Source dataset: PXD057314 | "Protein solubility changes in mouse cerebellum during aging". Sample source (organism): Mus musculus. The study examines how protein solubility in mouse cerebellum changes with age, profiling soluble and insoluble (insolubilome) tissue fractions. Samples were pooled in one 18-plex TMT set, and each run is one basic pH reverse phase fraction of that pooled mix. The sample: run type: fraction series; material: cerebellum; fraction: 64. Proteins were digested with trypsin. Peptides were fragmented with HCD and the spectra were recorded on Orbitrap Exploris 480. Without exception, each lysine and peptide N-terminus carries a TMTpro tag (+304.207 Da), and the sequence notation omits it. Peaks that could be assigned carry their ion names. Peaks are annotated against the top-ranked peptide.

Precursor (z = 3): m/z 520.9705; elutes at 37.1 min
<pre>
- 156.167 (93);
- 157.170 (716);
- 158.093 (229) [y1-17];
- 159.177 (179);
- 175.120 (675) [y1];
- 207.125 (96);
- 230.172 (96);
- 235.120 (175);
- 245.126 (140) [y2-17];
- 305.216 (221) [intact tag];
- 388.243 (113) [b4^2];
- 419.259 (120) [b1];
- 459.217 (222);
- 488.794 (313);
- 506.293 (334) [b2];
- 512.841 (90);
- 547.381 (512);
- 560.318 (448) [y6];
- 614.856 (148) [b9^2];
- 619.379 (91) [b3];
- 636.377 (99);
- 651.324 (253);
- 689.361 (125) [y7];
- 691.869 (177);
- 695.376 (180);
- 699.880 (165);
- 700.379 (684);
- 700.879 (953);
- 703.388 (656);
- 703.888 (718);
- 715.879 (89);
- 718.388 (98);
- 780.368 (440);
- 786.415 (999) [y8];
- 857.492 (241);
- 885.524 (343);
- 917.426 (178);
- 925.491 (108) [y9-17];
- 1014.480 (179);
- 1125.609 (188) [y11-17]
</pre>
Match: NSLRPEGLGASR (confidence 90%)
PTMs: only the fixed ones
Calculated mass: 1559.8704 Da
Explained intensity: 33%
Protein's organism: Mus musculus
Neutral mass: 1559.890 Da